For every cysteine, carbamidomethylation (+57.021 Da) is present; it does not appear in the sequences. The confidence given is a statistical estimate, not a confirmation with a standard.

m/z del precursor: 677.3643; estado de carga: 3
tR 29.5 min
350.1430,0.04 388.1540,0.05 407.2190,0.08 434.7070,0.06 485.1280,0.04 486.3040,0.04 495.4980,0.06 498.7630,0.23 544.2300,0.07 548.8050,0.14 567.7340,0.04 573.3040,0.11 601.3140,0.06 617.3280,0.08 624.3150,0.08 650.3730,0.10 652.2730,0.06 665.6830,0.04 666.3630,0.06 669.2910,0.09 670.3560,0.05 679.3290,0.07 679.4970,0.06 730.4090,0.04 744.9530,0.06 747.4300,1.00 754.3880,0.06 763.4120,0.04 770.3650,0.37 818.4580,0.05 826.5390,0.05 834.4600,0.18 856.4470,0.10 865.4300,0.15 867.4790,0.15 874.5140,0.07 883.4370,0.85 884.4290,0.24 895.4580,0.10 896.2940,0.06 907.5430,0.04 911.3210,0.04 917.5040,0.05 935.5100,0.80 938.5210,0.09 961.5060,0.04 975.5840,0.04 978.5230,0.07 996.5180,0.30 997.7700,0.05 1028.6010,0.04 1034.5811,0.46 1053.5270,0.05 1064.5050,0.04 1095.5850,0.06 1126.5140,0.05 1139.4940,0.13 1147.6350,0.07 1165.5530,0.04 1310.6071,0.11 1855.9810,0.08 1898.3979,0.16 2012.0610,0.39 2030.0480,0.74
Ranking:
1. EHEFINILVTSPPQHLR, probable
Modifications: none
Formula: C92H144N26O26
Calculated mass: 2029.0745 Da
Mass error: -1.7 ppm
Intensity explained: 47%
Backbone bonds with an ion: 7 of 16
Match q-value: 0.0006
Measured neutral mass: 2029.071 Da
Annotated peaks: {"b8²⁺": 498.7630, "y5": 650.3730, "y6-NH3": 730.4090, "y6": 747.4300, "y7": 834.4600, "b7-H2O": 865.4300, "b7": 883.4370, "y8-H2O": 917.5040, "y8": 935.5100, "b8": 996.5180, "y9": 1034.5811, "b9": 1095.5850, "b16": 1855.9810}

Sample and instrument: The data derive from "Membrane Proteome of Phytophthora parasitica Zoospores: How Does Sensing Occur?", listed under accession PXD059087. The biological source of the sample is Phytophthora nicotianae. The sample: material: zoospore flagella membrane fraction; time: zoospore stage; medium: V8 liquid medium, then 2% water agar for 7 days, zoospores released in water; extract: membrane-enriched (Mem-PER), SDS-PAGE gel band in-gel tryptic digest. Digestion protease: trypsin. MS/MS acquired on timsTOF Pro.